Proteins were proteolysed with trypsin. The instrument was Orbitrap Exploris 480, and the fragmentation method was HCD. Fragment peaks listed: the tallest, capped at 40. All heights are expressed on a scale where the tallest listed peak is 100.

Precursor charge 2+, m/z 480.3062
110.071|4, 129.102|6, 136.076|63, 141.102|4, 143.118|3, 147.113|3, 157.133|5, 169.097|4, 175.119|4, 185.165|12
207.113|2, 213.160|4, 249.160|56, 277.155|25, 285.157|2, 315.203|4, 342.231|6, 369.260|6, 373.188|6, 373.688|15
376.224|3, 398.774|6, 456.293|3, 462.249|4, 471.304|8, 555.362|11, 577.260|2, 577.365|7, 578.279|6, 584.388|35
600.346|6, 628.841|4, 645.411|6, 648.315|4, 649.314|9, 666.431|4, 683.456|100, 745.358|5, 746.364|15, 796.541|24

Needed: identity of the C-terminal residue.
Lysine (K)

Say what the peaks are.
y1-H2O (129.102), Imm-Y (136.076), internal PA-CO (141.102), y1 (147.113), internal PA (169.097), internal LV-CO (185.165), internal LV (213.160), a2 (249.160), b2 (277.155), y3 (315.203), y6++ (342.231), internal VIR (369.260), b3 (376.224), y7++ (398.774), y4 (471.304), y5 (584.388), b5 (645.411), y6-NH3 (666.431), y6 (683.456), y7 (796.541)

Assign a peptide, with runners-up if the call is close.
YLVIRPAK - 99%

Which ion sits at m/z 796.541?
The ion y7 accounts for m/z 796.541: the last 7 residues (LVIRPAK), charge 1+.

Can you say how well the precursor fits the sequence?
That is an error of +1.5 ppm, since the calculated m/z is 480.3055.

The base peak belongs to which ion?
You are looking at y6 at m/z 683.456, which corresponds to the last 6 residues (VIRPAK), charge 1+.